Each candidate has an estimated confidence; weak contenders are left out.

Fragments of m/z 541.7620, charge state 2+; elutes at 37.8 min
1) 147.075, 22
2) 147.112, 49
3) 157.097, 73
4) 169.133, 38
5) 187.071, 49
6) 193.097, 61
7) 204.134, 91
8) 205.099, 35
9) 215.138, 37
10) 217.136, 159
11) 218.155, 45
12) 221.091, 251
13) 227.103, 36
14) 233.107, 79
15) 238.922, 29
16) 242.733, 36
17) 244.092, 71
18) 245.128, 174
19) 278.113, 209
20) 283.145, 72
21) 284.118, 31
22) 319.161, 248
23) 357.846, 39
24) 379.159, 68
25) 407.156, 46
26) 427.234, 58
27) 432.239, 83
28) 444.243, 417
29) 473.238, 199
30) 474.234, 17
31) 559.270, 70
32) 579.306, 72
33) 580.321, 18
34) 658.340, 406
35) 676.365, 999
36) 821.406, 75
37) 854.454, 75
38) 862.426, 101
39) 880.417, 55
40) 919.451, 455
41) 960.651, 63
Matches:
* YGGEPFIDGK, 90%
* YGGEPFLDGK, 5%
Modifications: none | Formula: C50H71N11O16 | Calculated monoisotopic mass: 1081.5080 Da | Share of listed intensity explained: 63% | Neutral mass: 1081.509 Da | Termini: one end was not made by the enzyme | Stretches of unproven order: none
Peak annotations (first sequence):
147.112 → y1
204.134 → y2
319.161 → y3
432.239 → y4
579.306 → y5
676.365 → y6
862.426 → y8
919.451 → y9
221.091 → b2
278.113 → b3
407.156 → b4
193.097 → a2
379.159 → a4
187.071 → internal GE
227.103 → internal EP
244.092 → internal GGE
245.128 → internal PF
473.238 → internal PFID

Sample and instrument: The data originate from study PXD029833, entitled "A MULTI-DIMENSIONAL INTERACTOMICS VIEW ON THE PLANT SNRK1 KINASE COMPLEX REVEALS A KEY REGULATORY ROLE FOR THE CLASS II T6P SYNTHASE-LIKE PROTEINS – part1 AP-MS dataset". The biological material was derived from Arabidopsis thaliana. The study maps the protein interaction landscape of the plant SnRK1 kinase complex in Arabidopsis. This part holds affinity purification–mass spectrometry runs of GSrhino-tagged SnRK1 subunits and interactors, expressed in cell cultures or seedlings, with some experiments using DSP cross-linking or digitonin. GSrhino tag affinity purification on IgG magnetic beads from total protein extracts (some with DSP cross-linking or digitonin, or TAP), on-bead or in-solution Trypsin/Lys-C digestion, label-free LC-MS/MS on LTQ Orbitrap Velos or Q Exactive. Enzymatic digestion was performed using trypsin.